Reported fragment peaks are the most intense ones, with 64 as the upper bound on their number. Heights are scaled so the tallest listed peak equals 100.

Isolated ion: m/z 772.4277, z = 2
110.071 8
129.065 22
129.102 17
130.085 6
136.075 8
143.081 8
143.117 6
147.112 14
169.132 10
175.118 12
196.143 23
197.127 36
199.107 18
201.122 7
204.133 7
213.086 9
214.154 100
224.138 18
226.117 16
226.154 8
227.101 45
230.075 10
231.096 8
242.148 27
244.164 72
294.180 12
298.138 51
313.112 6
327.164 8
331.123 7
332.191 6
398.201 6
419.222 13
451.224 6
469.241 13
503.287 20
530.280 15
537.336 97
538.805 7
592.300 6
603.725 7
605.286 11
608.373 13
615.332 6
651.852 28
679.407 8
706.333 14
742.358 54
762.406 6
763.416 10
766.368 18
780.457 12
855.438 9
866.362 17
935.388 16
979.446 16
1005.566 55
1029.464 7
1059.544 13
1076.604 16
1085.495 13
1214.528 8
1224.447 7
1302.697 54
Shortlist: {"QIPEAPQTAAPPVPK": "very strong, 99%"}
Modified residues: none | Calculated mass: 1542.8406 Da | Mass error: +0.2 ppm | Explained intensity: 67% | Backbone bonds with an ion: 9 of 14 | Protein match: Family with sequence similarity 83 member G (FAM83G, A0A671V3V3) | Residues: 567-581 | Taxon: Sparus aurata | Observed mass: 1542.841 Da
Ions assigned: y1-H2O+ = 129.102 | y1-NH3+ = 130.085 | int(AA) = 143.081 | y1+ = 147.112 | int(PV-CO) = 169.132 | int(PV) = 197.127 | int(PE-CO) = 199.107 | a2+ = 214.154 | b2-H2O+ = 224.138 | int(PQ) = 226.117 | y2-H2O+ = 226.154 | int(PE) = 227.101 | b2+ = 242.148 | y2+ = 244.164 | int(PPV) = 294.180 | int(PEA) = 298.138 | int(PQT) = 327.164 | int(APQT) = 398.201 | int(PQTAA) = 469.241 | y10++ = 503.287 | y5+ = 537.336 | y11++ = 538.805 | y6+ = 608.373 | y13++ = 651.852 | y7+ = 679.407 | p-H2O++ = 763.416 | y8+ = 780.457 | y10+ = 1005.566 | y11+ = 1076.604 | y13+ = 1302.697

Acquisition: Species: Sparus aurata. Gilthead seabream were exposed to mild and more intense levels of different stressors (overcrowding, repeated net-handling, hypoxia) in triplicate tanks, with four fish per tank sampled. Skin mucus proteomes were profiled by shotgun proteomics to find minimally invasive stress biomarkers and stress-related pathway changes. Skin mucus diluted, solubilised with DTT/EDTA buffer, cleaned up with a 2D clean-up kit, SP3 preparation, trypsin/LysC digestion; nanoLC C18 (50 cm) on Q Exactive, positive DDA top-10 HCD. The sample: material: skin mucus; treatment: hypoxia. The peptides come from proteins digested with trypsin. Source instrument: Q Exactive.